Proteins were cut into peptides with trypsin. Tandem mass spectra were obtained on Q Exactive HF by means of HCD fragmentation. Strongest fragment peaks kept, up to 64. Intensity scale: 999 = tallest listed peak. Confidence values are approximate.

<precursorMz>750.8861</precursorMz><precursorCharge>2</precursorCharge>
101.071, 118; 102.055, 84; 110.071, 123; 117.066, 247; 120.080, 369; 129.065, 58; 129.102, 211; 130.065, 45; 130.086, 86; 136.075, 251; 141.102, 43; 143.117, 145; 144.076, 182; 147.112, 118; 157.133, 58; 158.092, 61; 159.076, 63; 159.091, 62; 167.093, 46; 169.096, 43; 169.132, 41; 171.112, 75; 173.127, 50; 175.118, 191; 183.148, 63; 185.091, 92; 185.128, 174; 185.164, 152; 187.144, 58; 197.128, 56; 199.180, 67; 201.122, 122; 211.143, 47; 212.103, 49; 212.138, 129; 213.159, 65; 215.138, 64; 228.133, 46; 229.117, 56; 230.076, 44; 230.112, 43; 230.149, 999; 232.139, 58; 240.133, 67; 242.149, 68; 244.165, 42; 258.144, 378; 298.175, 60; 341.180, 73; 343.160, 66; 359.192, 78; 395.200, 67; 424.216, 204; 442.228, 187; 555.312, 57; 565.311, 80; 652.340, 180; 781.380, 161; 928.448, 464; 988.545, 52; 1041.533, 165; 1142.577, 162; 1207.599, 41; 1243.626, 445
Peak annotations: 230.149 [a2] | 928.448 [y8] | 1243.626 [y11] | 258.144 [b2] | 120.080 [immonium F] | 136.075 [immonium Y] | 117.066 [a1] | 175.118 [y1] | 442.228 [b4-H2O] | 652.340 [y6] | 1041.533 [y9] | 1142.577 [y10] | 781.380 [y7] | 143.117 [int GL-CO] | 102.055 [immonium E] | 565.311 [y5] | 359.192 [b3] | 171.112 [int GL] | 341.180 [b3-H2O] | 240.133 [b2-H2O] | 395.200 [y3] | 215.138 [int IT] | 158.092 [y1-NH3] | 232.139 [y2] | 187.144 [int IT-CO] | 555.312 [b5-H2O] | 197.128 [int IT-H2O]
Best candidate: (cam)-SITTLFESGLYGR (confidence 60%); none of these (confidence 40%)
Precursor neutral mass: 1499.758 Da